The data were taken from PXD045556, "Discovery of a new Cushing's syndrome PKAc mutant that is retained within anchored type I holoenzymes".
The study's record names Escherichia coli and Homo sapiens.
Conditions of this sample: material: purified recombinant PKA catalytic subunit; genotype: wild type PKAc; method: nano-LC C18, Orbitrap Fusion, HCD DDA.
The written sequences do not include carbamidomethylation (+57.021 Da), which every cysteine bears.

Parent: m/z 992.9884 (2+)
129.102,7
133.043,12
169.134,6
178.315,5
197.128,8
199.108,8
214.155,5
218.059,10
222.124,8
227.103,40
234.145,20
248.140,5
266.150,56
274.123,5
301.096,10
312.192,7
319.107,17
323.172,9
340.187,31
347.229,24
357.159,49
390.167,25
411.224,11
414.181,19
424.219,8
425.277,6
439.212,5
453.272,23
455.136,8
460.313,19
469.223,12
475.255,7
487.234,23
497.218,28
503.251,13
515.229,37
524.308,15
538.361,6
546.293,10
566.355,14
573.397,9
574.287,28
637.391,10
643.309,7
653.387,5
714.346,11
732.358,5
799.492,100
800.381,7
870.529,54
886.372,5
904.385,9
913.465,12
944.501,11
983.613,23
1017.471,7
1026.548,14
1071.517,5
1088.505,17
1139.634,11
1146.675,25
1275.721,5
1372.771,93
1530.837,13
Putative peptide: T(+79.97)LCGTPEYLAPEIILSK
Probability correct: 99%
Other candidates: none found
PTMs: phosphorylation on T1
Molecular formula: C86H142N19O30PS
Theoretical neutral mass: 1983.9628 Da
Backbone bonds with an ion: 11 of 16
Measured neutral mass: 1983.962 Da
Annotated peaks:
129.102,7 <y1-H2O>
133.043,12 <imm. C(cam)>
169.134,6 <n/a>
178.315,5 <n/a>
197.128,8 <b2-H3PO4>
199.108,8 <int. TP>
214.155,5 <n/a>
218.059,10 <int. CG>
222.124,8 <n/a>
227.103,40 <int. PE>
234.145,20 <y2>
248.140,5 <n/a>
266.150,56 <n/a>
274.123,5 <int. LC>
301.096,10 <int. CGT-H2O>
312.192,7 <n/a>
319.107,17 <int. CGT>
323.172,9 <n/a>
340.187,31 <int. PEI>
347.229,24 <y3>
357.159,49 <b3-H3PO4>
390.167,25 <int. PEY>
411.224,11 <int. LAPE>
414.181,19 <b4-H3PO4>
424.219,8 <n/a>
425.277,6 <n/a>
439.212,5 <n/a>
453.272,23 <int. PEII>
455.136,8 <b3>
460.313,19 <y4>
469.223,12 <n/a>
475.255,7 <n/a>
487.234,23 <n/a>
497.218,28 <n/a>
503.251,13 <int. PEYL>
515.229,37 <b5-H3PO4>
524.308,15 <n/a>
538.361,6 <n/a>
546.293,10 <n/a>
566.355,14 <int. PEIIL>
573.397,9 <y5>
574.287,28 <int. PEYLA>
637.391,10 <n/a>
643.309,7 <n/a>
653.387,5 <int. PEIILS>
714.346,11 <n/a>
732.358,5 <n/a>
799.492,100 <y7>
800.381,7 <n/a>
870.529,54 <y8>
886.372,5 <n/a>
904.385,9 <b8-H3PO4>
913.465,12 <n/a>
944.501,11 <n/a>
983.613,23 <y9>
1017.471,7 <b9-H3PO4>
1026.548,14 <n/a>
1071.517,5 <n/a>
1088.505,17 <b10-H3PO4>
1139.634,11 <n/a>
1146.675,25 <y10>
1275.721,5 <y11>
1372.771,93 <y12>
1530.837,13 <y14>